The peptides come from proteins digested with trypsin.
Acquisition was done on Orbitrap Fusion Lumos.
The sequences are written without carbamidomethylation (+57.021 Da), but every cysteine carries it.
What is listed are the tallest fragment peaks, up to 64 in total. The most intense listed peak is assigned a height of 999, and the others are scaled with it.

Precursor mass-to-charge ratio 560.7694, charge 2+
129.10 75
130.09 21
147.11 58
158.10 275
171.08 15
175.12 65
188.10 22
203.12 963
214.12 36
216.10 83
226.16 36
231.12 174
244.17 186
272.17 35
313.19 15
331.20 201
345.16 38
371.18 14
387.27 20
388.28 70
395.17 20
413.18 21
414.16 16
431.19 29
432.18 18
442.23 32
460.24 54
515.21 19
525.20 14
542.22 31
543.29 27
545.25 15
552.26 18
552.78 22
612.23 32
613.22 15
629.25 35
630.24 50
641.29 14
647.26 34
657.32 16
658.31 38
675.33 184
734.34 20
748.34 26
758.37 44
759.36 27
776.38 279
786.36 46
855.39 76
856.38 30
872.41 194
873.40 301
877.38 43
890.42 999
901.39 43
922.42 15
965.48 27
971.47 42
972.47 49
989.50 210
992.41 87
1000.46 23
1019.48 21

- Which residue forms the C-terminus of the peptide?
  Lysine, K.

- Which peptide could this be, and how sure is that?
  MVNTNTESPK (0.99)

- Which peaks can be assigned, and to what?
  890.42 (y8) | 203.12 (a2) | 873.40 (y8-NH3) | 776.38 (y7) | 989.50 (y9) | 331.20 (y3) | 872.41 (y8-H2O) | 244.17 (y2) | 675.33 (y6) | 231.12 (b2) | 216.10 (internal-NT) | 129.10 (y1-H2O) | 147.11 (y1) | 460.24 (y4) | 972.47 (y9-NH3) | 758.37 (y7-H2O) | 971.47 (y9-H2O) | 658.31 (y6-NH3) | 345.16 (b3) | 214.12 (internal-VN) | 226.16 (y2-H2O) | 442.23 (y4-H2O) | 431.19 (internal-NTNT) | 759.36 (y7-NH3) | 188.10 (internal-NT-CO) | 130.09 (y1-NH3) | 552.26 (parent-NH3^2) | 432.18 (internal-NTES) | 657.32 (y6-H2O) | 313.19 (y3-H2O)